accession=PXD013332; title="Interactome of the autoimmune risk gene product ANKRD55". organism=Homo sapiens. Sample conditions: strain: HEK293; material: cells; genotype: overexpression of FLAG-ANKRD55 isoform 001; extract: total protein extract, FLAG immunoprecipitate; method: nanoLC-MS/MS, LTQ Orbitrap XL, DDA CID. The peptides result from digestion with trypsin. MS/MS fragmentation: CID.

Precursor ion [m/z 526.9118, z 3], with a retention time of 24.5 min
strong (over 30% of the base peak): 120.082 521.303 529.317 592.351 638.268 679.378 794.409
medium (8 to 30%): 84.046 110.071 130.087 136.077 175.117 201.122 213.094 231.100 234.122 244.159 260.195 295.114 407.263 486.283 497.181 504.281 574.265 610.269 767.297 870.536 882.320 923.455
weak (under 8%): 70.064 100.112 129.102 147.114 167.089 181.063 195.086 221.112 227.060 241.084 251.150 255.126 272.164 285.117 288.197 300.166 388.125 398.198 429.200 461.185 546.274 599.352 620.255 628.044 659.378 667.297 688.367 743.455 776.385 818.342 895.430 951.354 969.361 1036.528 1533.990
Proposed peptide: EEM[+15.9949]HLEDSANFIK 99%
Modifications: oxidation on M3 | Backbone bonds with an ion: 9 of 12 | Protein match: Sarcoplasmic/endoplasmic reticulum calcium ATPase 2 (ATP2A2, P16615) | Location: 573-585 | Protein's organism: Homo sapiens | Precursor neutral mass: 1577.714 Da | Residues the ladder does not order: E1-H4
Assignments: y1 (147.11), y2 (260.20), y3 (407.26), y4 (521.30), y5 (592.35), y6 (679.38), y7 (794.41), y8 (923.46), y9 (1036.53), y1-H2O (129.10), y1-NH3 (130.09), y4-NH3 (504.28), y7-H2O (776.39), b2-H2O (241.08), b5-H2O (638.27), b6-H2O (767.30), b7-H2O (882.32), b8-H2O (969.36), a2 (231.10), internal-HL (251.15), imm(E-H2O) (84.05), imm(H) (110.07), imm(F) (120.08)